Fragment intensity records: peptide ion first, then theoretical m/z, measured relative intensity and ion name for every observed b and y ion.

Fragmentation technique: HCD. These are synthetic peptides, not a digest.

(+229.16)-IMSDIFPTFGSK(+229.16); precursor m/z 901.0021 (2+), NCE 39
343.254 : 49 b1,
376.276 : 21 y1,
433.253 : 1 y6^2+,
463.308 : 13 y2,
474.295 : 24 b2,
520.329 : 26 y3,
561.327 : 8 b3,
667.398 : 18 y4,
676.354 : 100 b4,
768.445 : 6 y5,
789.438 : 39 b5,
865.498 : 68 y6,
936.506 : 31 b6,
1012.567 : 21 y7,
1033.559 : 1 b7,
1125.651 : 10 y8,
1134.607 : 3 b8,
1240.677 : 3 y9,
1281.675 : 1 b9,
1327.710 : 4 y10,
1458.750 : 5 y11

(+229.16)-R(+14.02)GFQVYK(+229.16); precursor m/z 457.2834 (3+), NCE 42
200.647 : 4 b1^2+,
229.158 : 5 b2^2+,
302.692 : 10 b3^2+,
366.721 : 45 b4^2+,
376.276 : 90 y1,
416.256 : 10 b5^2+,
539.339 : 100 y2,
604.377 : 9 b3,
638.407 : 24 y3,
732.435 : 22 b4,
831.504 : 10 b5

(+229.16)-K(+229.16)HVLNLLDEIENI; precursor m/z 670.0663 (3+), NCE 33
132.102 : 4 y1,
246.145 : 11 y2,
375.187 : 2 y3,
412.281 : 3 b3^2+,
468.823 : 4 b4^2+,
525.845 : 9 b5^2+,
582.387 : 24 b6^2+,
587.428 : 2 b1,
638.929 : 22 b7^2+,
696.442 : 50 b8^2+,
760.964 : 100 b9^2+,
817.506 : 20 b10^2+,
882.027 : 21 b11^2+,
939.048 : 5 b12^2+

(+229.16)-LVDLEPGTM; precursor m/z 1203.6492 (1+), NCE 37
251.106 : 1 y2,
343.254 : 27 b1,
405.180 : 3 y4,
442.323 : 13 b2,
557.350 : 100 b3,
670.434 : 24 b4,
799.476 : 24 b5,
953.551 : 1 b7

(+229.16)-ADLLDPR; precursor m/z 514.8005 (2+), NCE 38
175.119 : 20 y1,
272.172 : 100 y2,
301.207 : 4 b1,
416.234 : 16 b2,
529.318 : 7 b3,
613.367 : 2 y5,
642.402 : 5 b4,
757.429 : 31 b5

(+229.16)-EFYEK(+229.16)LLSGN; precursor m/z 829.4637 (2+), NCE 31
133.061 : 3 y1,
190.082 : 1 y2,
277.114 : 3 y3,
359.213 : 29 b1,
506.281 : 15 b2,
578.326 : 31 b5^2+,
634.868 : 69 b6^2+,
650.361 : 2 y9^2+,
669.345 : 10 b3,
691.410 : 100 b7^2+,
734.926 : 62 b8^2+,
763.437 : 36 b9^2+,
798.387 : 21 b4,
860.540 : 16 y6,
989.583 : 11 y7,
1152.646 : 14 y8,
1155.645 : 5 b5,
1268.729 : 5 b6,
1299.715 : 22 y9,
1381.813 : 3 b7

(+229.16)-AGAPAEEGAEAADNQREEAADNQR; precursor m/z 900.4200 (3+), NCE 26
175.119 : 6 y1,
301.207 : 7 b1,
303.178 : 2 y2,
358.229 : 3 b2,
417.220 : 60 y3,
429.266 : 24 b3,
532.247 : 3 y4,
544.758 : 2 y9^2+,
597.356 : 2 b5,
603.284 : 2 y5,
665.808 : 86 y11^2+,
674.322 : 12 y6,
723.322 : 2 y12^2+,
726.398 : 8 b6,
758.840 : 3 y13^2+,
794.359 : 20 y14^2+,
803.364 : 6 y7,
855.441 : 10 b7,
922.910 : 18 y17^2+,
932.407 : 3 y8,
948.948 : 8 b17^2+,
983.500 : 3 b9,
987.431 : 11 y18^2+,
1013.469 : 22 b18^2+,
1048.988 : 4 b19^2+,
1084.506 : 6 b20^2+,
1112.542 : 8 b10,
1135.997 : 34 y21^2+,
1142.020 : 100 b21^2+,
1171.516 : 4 y22^2+,
1199.041 : 4 b22^2+,
1200.026 : 17 y23^2+,
1263.071 : 8 b23^2+,
1369.643 : 24 b13

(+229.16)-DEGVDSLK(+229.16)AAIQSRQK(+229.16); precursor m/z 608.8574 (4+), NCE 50
330.721 : 2 y3^2+,
345.197 : 100 b1,
374.237 : 3 y4^2+,
376.276 : 61 y1,
474.240 : 39 b2,
504.334 : 25 y2,
530.327 : 2 y7^2+,
531.261 : 64 b3,
563.358 : 2 y11^3+,
565.846 : 5 y8^2+,
630.330 : 20 b4,
651.869 : 22 b8^2+,
660.435 : 1 y3,
686.385 : 2 b15^3+,
687.387 : 13 b9^2+,
722.906 : 6 b10^2+,
744.475 : 2 y9^2+,
745.357 : 57 b5,
832.389 : 21 b6,
875.526 : 4 y5,
945.473 : 8 b7,
988.610 : 3 y6,
1059.647 : 6 y7,
1130.684 : 8 y8

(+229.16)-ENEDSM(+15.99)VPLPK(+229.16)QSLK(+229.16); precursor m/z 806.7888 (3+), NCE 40
359.213 : 28 b1,
376.276 : 36 y1,
473.256 : 16 b2,
489.360 : 14 y2,
531.358 : 3 y5^2+,
576.392 : 28 y3,
579.884 : 100 y6^2+,
602.298 : 21 b3,
636.426 : 6 y7^2+,
684.953 : 44 y8^2+,
704.450 : 24 y4,
717.325 : 70 b4,
734.487 : 6 y9^2+,
804.357 : 48 b5,
951.393 : 22 b6,
1050.461 : 10 b7,
1061.708 : 7 y5,
1158.761 : 47 y6,
1260.598 : 2 b9,
1271.845 : 5 y7,
1368.898 : 18 y8

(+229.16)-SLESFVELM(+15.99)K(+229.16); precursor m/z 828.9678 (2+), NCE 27
317.202 : 34 b1,
376.276 : 74 y1,
430.286 : 39 b2,
523.311 : 35 y2,
559.329 : 100 b3,
636.395 : 46 y3,
646.361 : 35 b4,
765.438 : 76 y4,
793.429 : 63 b5,
864.506 : 49 y5,
892.498 : 57 b6,
1011.575 : 20 y6,
1021.540 : 84 b7,
1098.607 : 58 y7,
1134.624 : 43 b8,
1227.649 : 27 y8,
1281.660 : 31 b9,
1340.733 : 20 y9

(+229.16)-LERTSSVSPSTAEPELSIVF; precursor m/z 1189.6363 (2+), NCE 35
166.086 : 2 y1,
265.155 : 6 y2,
343.254 : 3 b1,
472.297 : 3 b2,
628.398 : 2 b3,
637.351 : 4 b10^2+,
687.875 : 15 b11^2+,
723.393 : 25 b12^2+,
729.446 : 1 b4,
787.915 : 100 b13^2+,
804.450 : 3 y7,
816.478 : 2 b5,
836.441 : 14 b14^2+,
900.962 : 64 b15^2+,
903.510 : 3 b6,
957.505 : 28 b16^2+,
1001.021 : 39 b17^2+,
1002.578 : 11 b7,
1057.562 : 6 b18^2+,
1089.610 : 16 b8,
1107.097 : 3 b19^2+,
1273.695 : 4 b10,
1374.743 : 5 b11,
1445.780 : 10 b12,
1574.822 : 39 b13,
1800.918 : 3 b15